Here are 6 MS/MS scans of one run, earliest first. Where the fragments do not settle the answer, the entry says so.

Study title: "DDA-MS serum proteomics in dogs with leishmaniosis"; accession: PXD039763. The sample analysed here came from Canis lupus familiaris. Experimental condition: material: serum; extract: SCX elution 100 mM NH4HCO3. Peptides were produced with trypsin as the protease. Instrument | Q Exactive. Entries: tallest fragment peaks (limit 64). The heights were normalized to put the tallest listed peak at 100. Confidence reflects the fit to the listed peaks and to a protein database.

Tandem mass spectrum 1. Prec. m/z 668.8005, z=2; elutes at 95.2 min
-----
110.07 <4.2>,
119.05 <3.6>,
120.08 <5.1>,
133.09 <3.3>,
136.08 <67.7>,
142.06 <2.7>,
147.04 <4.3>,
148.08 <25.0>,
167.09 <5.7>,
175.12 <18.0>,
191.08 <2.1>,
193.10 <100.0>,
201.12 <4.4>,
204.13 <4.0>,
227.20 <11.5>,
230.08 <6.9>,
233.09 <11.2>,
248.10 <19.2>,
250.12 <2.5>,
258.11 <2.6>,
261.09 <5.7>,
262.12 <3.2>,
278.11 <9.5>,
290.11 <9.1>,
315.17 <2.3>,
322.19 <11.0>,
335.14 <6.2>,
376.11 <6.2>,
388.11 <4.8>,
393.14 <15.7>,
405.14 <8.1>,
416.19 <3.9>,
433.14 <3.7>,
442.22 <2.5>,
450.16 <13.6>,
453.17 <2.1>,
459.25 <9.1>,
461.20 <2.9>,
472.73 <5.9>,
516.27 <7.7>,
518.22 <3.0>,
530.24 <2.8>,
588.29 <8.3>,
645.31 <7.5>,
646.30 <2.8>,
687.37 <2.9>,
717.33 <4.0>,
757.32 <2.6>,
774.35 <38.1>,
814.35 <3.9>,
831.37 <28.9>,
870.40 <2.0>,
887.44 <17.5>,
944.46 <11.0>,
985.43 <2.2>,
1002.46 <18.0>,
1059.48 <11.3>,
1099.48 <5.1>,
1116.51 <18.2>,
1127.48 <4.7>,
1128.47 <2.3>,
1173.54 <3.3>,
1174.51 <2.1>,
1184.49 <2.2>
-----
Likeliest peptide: [+57.0215]-YNDLGEEHFR
Certainty: 25%
Other candidates: YNDLGEE[+57.0215]HFR [15%]; YNDLGE[+57.0215]EHFR [15%]; YNDLGEEH[+57.0215]FR [10%]
Measured neutral mass: 1335.586 Da
What each peak is (top candidate): 110.07: Imm-H, 120.08: Imm-F, 136.08: Imm-Y, 175.12: y1, 193.10: a1, 230.08: internal ND, 322.19: y2, 335.14: b2, 433.14: b3-NH3, 442.22: y3-NH3, 450.16: b3, 453.17: internal GEEH, 459.25: y3, 588.29: y4, 717.33: y5, 757.32: y6-NH3, 774.35: y6, 870.40: y7-NH3, 887.44: y7, 1002.46: y8, 1099.48: y9-NH3, 1116.51: y9

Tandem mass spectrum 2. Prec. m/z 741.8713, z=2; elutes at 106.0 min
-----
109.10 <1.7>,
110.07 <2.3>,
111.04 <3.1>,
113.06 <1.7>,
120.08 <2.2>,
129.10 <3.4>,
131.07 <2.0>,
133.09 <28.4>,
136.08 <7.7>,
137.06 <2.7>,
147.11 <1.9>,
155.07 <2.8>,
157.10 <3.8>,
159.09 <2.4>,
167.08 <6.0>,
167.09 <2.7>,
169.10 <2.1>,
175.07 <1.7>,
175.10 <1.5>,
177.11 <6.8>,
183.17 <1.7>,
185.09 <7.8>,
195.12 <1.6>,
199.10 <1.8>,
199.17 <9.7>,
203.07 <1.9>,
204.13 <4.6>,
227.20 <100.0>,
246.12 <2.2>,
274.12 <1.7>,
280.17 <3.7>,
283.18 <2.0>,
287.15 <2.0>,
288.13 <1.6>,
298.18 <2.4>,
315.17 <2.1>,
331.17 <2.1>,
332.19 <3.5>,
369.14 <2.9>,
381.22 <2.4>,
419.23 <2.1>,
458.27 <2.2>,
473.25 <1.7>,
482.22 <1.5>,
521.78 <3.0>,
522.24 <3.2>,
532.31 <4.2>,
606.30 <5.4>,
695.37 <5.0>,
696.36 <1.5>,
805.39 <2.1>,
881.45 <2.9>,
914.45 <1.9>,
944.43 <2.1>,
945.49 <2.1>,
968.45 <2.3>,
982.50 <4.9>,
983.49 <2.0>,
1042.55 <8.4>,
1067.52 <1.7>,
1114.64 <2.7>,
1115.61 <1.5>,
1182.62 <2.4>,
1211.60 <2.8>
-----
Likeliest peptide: SDPSLTWYSLQGK at M+1
Certainty: 99%
Other candidates: -
Molecular formula: C67H100N16O22; Measured neutral mass: 1481.728 Da (M+1 peak)
What each peak is: 129.10: y1-H2O, 136.08: Imm-Y, 147.11: y1, 159.09: Imm-W, 175.07: a2, 203.07: b2, 204.13: y2, 315.17: y3-NH3, 332.19: y3, 369.14: b4-H2O, 482.22: b5-H2O, 532.31: y5, 695.37: y6, 881.45: y7, 982.50: y8, 1182.62: y10

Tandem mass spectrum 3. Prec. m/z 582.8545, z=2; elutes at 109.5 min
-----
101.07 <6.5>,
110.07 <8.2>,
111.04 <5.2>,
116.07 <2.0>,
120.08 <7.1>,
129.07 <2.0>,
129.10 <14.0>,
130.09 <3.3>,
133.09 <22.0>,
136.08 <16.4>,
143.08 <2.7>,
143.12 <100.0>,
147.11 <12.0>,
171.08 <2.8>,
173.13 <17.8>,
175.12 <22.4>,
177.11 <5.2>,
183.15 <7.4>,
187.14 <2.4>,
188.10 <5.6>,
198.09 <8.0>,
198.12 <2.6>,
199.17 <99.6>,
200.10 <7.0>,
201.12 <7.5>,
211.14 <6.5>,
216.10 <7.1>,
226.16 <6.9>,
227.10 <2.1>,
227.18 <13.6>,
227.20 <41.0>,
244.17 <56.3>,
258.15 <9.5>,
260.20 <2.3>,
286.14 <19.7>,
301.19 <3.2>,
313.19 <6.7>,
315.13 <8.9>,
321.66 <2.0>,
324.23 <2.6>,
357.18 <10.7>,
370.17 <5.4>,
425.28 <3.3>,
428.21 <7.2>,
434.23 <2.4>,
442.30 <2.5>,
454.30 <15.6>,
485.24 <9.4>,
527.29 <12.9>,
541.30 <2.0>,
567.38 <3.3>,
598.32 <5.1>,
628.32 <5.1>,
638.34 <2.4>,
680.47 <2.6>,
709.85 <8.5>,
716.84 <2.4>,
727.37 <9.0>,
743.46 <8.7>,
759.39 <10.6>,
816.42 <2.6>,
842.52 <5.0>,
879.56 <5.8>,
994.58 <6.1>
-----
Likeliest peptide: [+57.0215]-IDAQLLPIPK
Certainty: 85%
Other candidates: -
Molecular formula: C54H93N13O15; Organism: Canis lupus; Measured neutral mass: 1163.694 Da
What each peak is: 101.07: Imm-Q, 129.10: y1-H2O, 130.09: y1-NH3, 143.12: a1, 147.11: y1, 226.16: y2-H2O, 244.17: y2, 258.15: a2, 286.14: b2, 313.19: internal AQL, 315.13: internal DAQ, 324.23: internal LLP, 357.18: b3, 428.21: internal DAQL, 454.30: y4, 485.24: b4, 567.38: y5, 598.32: b5, 680.47: y6, 879.56: y8, 994.58: y9

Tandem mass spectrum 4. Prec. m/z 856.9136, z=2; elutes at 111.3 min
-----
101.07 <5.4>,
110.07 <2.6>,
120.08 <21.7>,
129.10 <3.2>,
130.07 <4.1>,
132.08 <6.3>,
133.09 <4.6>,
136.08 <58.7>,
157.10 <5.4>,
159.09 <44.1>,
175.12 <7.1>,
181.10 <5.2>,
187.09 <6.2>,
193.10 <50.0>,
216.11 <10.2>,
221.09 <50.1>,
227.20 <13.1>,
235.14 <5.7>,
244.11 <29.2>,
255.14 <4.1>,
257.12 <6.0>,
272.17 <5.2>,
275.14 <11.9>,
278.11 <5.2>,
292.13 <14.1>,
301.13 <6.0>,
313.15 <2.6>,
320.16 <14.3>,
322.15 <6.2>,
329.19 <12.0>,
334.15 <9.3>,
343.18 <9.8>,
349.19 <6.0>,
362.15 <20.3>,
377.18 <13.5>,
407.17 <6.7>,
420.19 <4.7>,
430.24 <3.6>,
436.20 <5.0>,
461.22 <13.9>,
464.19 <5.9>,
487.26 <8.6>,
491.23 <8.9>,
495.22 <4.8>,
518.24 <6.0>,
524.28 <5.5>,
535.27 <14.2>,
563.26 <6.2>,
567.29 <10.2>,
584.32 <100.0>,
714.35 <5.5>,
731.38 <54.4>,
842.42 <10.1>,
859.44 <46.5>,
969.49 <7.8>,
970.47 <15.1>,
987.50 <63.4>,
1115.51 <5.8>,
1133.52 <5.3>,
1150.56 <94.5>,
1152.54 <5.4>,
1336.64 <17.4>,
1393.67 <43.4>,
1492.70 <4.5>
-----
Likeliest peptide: GYVGWYQQFPGTGPR
Certainty: 75%
Other candidates: -
Measured neutral mass: 1711.813 Da
What each peak is: 101.07: Imm-Q, 120.08: Imm-F, 129.10: internal VG-CO, 136.08: Imm-Y, 157.10: internal VG, 159.09: Imm-W, 175.12: y1, 193.10: a2, 216.11: internal GW-CO, 221.09: b2, 244.11: internal GW, 255.14: y2-NH3, 257.12: internal QQ, 272.17: y2, 292.13: internal YQ, 313.15: internal PGTG, 320.16: b3, 329.19: y3, 343.18: internal VGW, 349.19: a4, 377.18: b4, 407.17: internal GWY, 420.19: internal YQQ, 430.24: y4, 487.26: y5, 535.27: a5, 563.26: b5, 567.29: y6-NH3, 584.32: y6, 714.35: y7-NH3, 731.38: y7, 842.42: y8-NH3, 859.44: y8, 969.49: y9-H2O, 970.47: y9-NH3, 987.50: y9, 1150.56: y10, 1336.64: y11, 1393.67: y12

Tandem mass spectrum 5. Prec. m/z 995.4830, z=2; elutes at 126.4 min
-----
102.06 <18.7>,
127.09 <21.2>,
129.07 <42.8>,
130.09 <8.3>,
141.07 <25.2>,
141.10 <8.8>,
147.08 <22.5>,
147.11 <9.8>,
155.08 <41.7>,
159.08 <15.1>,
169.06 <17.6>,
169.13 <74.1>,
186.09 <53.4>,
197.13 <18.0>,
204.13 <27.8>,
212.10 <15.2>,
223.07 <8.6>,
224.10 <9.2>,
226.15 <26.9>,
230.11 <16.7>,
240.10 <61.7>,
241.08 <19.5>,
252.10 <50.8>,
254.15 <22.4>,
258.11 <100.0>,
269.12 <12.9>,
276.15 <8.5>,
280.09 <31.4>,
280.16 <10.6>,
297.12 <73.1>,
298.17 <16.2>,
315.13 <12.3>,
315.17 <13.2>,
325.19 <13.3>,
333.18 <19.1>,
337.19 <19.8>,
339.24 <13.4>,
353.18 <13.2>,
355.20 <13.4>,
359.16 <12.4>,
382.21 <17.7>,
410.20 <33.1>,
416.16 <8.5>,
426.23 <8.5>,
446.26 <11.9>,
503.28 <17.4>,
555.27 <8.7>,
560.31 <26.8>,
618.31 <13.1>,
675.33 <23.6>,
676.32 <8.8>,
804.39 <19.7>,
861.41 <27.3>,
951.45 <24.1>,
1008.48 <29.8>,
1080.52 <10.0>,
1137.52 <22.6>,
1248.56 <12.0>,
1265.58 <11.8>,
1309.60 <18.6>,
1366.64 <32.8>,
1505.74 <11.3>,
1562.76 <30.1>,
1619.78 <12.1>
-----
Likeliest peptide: EQIGPVTQEFWDNLE[+57.0215]K
Certainty: 40%
Other candidates: EQLGPVTQEFWDNLE[+57.0215]K [35%]
Measured neutral mass: 1988.951 Da
What each peak is (top candidate): 102.06: a1, 130.09: y1-NH3, 147.11: y1, 230.11: a2, 240.10: b2-H2O, 241.08: b2-NH3, 254.15: internal GPV, 258.11: b2, 280.16: internal PVT-H2O, 298.17: internal PVT, 315.17: y2-H2O, 333.18: y2, 353.18: b3-H2O, 355.20: internal GPVT, 359.16: internal TQE, 410.20: b4-H2O, 416.16: internal WDN, 426.23: internal PVTQ, 446.26: y3, 555.27: internal PVTQE, 560.31: y4, 675.33: y5, 861.41: y6, 1008.48: y7, 1137.52: y8, 1248.56: y9-NH3, 1265.58: y9, 1366.64: y10, 1562.76: y12, 1619.78: y13

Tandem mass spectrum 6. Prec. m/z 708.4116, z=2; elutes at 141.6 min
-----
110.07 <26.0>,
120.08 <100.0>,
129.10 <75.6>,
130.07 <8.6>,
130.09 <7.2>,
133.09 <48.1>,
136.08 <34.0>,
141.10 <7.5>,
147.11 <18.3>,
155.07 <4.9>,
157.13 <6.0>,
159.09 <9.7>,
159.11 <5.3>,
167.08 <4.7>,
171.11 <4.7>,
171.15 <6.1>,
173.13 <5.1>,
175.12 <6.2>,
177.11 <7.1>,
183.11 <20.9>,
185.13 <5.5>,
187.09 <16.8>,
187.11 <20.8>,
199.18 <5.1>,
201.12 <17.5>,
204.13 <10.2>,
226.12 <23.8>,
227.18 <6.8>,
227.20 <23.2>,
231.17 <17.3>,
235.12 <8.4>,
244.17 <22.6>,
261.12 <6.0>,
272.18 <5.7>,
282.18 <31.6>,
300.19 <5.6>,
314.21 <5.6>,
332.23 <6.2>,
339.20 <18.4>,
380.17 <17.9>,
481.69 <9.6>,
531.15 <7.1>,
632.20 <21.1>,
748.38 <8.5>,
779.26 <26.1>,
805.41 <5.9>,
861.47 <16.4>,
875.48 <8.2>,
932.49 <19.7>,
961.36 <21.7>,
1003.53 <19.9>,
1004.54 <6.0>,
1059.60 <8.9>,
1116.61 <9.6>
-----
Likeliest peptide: VSLLAAIDEATK[+57.0215]K
Certainty: 60%
Other candidates: VSLLAAIDE[+57.0215]ATKK [5%]; VSLLAAID[+57.0215]EATKK [5%]
Measured neutral mass: 1414.809 Da
What each peak is (top candidate): 129.10: y1-H2O, 130.09: y1-NH3, 147.11: y1, 159.11: a2, 187.11: b2, 282.18: b3-H2O, 300.19: b3, 332.23: y2, 748.38: y6, 861.47: y7, 932.49: y8, 1003.53: y9, 1116.61: y10